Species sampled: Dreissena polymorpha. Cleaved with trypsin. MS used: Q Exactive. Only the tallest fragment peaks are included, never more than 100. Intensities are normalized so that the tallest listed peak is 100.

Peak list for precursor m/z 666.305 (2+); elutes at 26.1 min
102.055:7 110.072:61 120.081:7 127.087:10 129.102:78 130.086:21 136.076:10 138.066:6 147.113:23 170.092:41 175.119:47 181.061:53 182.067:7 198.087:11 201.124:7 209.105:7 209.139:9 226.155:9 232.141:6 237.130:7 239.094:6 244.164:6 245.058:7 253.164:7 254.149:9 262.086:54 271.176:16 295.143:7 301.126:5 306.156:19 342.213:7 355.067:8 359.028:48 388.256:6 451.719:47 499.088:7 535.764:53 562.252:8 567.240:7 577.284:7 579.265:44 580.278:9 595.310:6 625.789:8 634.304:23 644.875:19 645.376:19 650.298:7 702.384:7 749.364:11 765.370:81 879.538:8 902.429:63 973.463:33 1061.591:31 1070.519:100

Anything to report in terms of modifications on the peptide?
Yes. To be listed: oxidation on M2 and carbamidomethylation on C9.

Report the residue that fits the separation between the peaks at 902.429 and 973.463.
The gap equals 71.034 and corresponds to alanine (A), which has a residue mass of 71.037.

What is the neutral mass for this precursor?
The expression (m/z − 1.00728) × 2 evaluates to 1330.595 Da.

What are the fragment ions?
175.12,y1
579.27,y4
765.37,y6
902.43,y7
451.72,y7²⁺
973.46,y8
1070.52,y9
535.76,y9²⁺
262.09,b2
567.24,b5
198.09,b2-CH4SO
245.06,b2-NH3
634.30,precursor-CH4SO²⁺
209.11,internal AH
306.16,internal PAH
110.07,immonium H
120.08,immonium F

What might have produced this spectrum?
{"NM(ox)PAHVSPC(cam)FR": "confident"}

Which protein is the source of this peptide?
Small ribosomal subunit protein uS17 (DPMN_011404, A0A9D4S2G2), residues 119 to 129.

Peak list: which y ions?
y1, y4, y6, y7, y8 and y9.

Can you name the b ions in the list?
b2 and b5.